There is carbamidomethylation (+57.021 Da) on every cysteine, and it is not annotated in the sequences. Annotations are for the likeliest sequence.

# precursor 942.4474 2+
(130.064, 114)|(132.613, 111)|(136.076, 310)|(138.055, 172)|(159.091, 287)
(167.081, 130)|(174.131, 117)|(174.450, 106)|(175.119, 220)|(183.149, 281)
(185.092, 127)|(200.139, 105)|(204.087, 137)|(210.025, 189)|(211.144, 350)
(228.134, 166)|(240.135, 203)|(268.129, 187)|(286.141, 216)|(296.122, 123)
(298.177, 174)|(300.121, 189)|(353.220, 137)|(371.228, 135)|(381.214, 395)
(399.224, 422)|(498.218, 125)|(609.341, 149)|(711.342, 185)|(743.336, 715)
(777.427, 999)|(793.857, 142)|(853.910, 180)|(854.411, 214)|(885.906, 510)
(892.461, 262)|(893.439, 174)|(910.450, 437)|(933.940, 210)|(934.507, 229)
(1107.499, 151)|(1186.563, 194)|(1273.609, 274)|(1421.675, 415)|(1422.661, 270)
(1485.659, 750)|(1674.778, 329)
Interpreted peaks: {"175.119": "y1 +R", "609.341": "y5", "777.427": "y7 +PA", "892.461": "y8 +D", "1186.563": "y10 +FM[Oxidation]", "1273.609": "y11 +S", "1485.659": "y13 +PD", "743.336": "y13^2", "793.857": "y14^2 +T", "885.906": "y16^2 +PS", "211.144": "b2 +IP", "298.177": "b3 +S", "399.224": "b4 +T", "1421.675": "y13-64", "711.342": "y13-64^2", "853.910": "y16-64^2", "381.214": "b4-18", "183.149": "a2", "371.228": "a4", "910.450": "p-64^2", "933.940": "p-17^2", "167.081": "internal-PS-18", "185.092": "internal-PS", "268.129": "internal-PST-18", "286.141": "internal-PST", "300.121": "internal-PDS", "498.218": "internal-PSTPD", "136.076": "imm(Y)", "854.411": "y16-64^2 M+1", "1422.661": "y13-64 M+1"}
Rank 1: IPSTPDSFM[Oxidation]DPASALYR, probability 99%
PTMs: oxidation on M9; Elemental formula: C83H126N20O28S; Monoisotopic mass: 1882.8771 Da; Precursor mass error: +1.7 ppm; Species: Homo sapiens; Precursor neutral mass: 1882.880 Da; Residues the ladder does not order: P5-D6, F8-M9, P11-A12, S13-Y16

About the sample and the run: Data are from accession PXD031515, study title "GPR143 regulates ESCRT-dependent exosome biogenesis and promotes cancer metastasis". Sample from Homo sapiens. The peptides were measured on Q Exactive.